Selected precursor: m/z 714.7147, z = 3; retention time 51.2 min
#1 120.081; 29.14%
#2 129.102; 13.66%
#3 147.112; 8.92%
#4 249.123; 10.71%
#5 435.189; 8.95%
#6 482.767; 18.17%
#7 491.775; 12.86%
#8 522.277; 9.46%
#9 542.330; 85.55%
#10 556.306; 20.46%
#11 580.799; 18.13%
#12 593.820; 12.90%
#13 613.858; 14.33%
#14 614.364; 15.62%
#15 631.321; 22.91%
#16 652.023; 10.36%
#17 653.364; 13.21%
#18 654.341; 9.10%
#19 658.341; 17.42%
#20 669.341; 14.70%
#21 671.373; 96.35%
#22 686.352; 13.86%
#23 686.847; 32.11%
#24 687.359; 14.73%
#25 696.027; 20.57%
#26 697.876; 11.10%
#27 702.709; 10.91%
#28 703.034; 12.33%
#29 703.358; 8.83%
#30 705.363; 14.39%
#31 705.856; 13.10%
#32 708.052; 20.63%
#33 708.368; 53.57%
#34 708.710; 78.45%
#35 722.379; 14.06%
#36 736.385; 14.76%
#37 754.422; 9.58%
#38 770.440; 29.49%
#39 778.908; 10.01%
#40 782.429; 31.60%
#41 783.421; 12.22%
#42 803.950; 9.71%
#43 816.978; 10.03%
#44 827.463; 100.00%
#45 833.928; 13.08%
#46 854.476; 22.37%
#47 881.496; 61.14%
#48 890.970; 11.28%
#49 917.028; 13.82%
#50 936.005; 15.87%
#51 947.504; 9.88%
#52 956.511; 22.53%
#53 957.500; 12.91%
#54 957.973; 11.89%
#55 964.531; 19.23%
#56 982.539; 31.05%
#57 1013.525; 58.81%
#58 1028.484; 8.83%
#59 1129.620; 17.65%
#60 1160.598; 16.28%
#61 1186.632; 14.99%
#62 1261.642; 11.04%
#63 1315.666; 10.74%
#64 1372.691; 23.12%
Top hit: KVMYFLVTFGEGVEPANLK - 0.99
Modifications: none
Molecular formula: C101H156N22O27S
Precursor mass error: -0.4 ppm
Explained intensity: 70%
Observed mass: 2141.122 Da
Marked peaks: {"147.11": "y1", "542.33": "y5", "671.37": "y6", "770.44": "y7", "827.46": "y8", "956.51": "y9", "1013.53": "y10", "1160.60": "y11", "580.80": "y11++", "1261.64": "y12", "631.32": "y12++", "522.28": "b4", "669.34": "b5", "782.43": "b6", "881.50": "b7", "982.54": "b8", "491.78": "b8++", "1129.62": "b9", "1186.63": "b10", "593.82": "b10++", "1315.67": "b11", "658.34": "b11++", "1372.69": "b12", "686.85": "b12++", "736.39": "b13++", "129.10": "y1-H2O", "653.36": "y6-H2O", "654.34": "y6-NH3", "964.53": "b8-H2O", "482.77": "b8-H2O++", "556.31": "b9-H2O++", "708.71": "prec-H2O+++", "249.12": "TF internal", "435.19": "TFGE internal", "120.08": "Imm-F"}

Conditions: Conditions of this sample: run type: standard. Fragmentation type: HCD. Sample: chemically synthesised peptides.